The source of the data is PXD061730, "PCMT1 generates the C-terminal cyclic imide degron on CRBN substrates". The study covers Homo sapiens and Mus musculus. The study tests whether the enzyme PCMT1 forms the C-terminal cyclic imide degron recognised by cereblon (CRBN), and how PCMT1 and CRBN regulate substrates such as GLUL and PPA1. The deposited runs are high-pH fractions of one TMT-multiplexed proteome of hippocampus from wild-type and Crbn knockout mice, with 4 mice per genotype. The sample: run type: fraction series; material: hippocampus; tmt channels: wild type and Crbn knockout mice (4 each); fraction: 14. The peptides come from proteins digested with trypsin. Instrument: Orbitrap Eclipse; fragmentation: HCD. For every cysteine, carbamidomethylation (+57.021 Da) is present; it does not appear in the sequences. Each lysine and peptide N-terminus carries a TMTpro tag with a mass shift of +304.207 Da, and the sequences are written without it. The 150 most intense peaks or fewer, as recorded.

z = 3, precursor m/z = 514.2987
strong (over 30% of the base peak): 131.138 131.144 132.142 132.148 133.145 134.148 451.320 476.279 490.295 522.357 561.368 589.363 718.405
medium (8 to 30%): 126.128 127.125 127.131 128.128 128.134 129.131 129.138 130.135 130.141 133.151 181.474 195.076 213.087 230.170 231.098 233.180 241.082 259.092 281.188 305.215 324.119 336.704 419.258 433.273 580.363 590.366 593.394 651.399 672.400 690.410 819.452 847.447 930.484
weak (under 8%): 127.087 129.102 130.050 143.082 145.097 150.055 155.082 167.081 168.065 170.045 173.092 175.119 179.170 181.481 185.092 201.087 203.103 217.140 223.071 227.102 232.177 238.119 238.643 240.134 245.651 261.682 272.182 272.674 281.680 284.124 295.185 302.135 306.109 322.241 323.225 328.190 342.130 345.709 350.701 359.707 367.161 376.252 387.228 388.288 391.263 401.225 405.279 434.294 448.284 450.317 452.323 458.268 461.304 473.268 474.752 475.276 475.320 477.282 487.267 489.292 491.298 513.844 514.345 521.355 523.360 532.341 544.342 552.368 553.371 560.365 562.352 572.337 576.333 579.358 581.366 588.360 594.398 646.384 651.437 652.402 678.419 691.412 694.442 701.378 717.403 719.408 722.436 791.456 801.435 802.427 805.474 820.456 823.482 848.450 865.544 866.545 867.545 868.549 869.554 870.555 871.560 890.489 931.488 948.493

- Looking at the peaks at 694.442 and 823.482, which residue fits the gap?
  The gap equals 129.040 and corresponds to glutamate (E), which has a residue mass of 129.043.

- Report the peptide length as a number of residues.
  9 residues long.

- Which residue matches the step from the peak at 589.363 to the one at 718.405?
  The match is glutamate (E): gap 129.042, residue mass 129.043.

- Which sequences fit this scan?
  NGIEETAAK (confidence 99%)

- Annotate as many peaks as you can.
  [(451.320, "y(1)"), (522.357, "y(2)"), (261.682, "y(2)^2+"), (593.394, "y(3)"), (694.442, "y(4)"), (823.482, "y(5)"), (419.258, "b(1)"), (476.279, "b(2)"), (589.363, "b(3)"), (718.405, "b(4)"), (847.447, "b(5)"), (948.493, "b(6)"), (434.294, "y(1)-17"), (805.474, "y(5)-18"), (458.268, "b(2)-18"), (572.337, "b(3)-17"), (701.378, "b(4)-17"), (930.484, "b(6)-18"), (391.263, "a(1)"), (448.284, "a(2)"), (561.368, "a(3)"), (690.410, "a(4)"), (819.452, "a(5)"), (143.082, "int(AA)"), (145.097, "int(TA-28)"), (155.082, "int(TA-18)"), (173.092, "int(TA)"), (203.103, "int(ET-28)"), (213.087, "int(ET-18)"), (231.098, "int(ET)"), (241.082, "int(EE-18)"), (259.092, "int(EE)"), (284.124, "int(ETA-18)"), (302.135, "int(ETA)"), (305.215, "whole tag"), (126.128, "tag reporter"), (127.125, "tag reporter"), (127.131, "tag reporter"), (128.128, "tag reporter"), (128.134, "tag reporter"), (129.131, "tag reporter"), (129.138, "tag reporter"), (130.135, "tag reporter"), (130.141, "tag reporter"), (131.138, "tag reporter"), (131.144, "tag reporter"), (132.142, "tag reporter"), (132.148, "tag reporter"), (133.145, "tag reporter"), (133.151, "tag reporter"), (134.148, "tag reporter"), (452.323, "y(1) isotope"), (477.282, "b(2) isotope"), (523.360, "y(2) isotope"), (590.366, "b(3) isotope"), (594.398, "y(3) isotope"), (691.412, "a(4) isotope"), (719.408, "b(4) isotope"), (820.456, "a(5) isotope"), (848.450, "b(5) isotope"), (931.488, "b(6)-18 isotope")]

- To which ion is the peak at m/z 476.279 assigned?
  The annotation at m/z 476.279 is b(2), which stands for the first 2 residues (NG), charge 1+.

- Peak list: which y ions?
  y1, y2, y3, y4 and y5.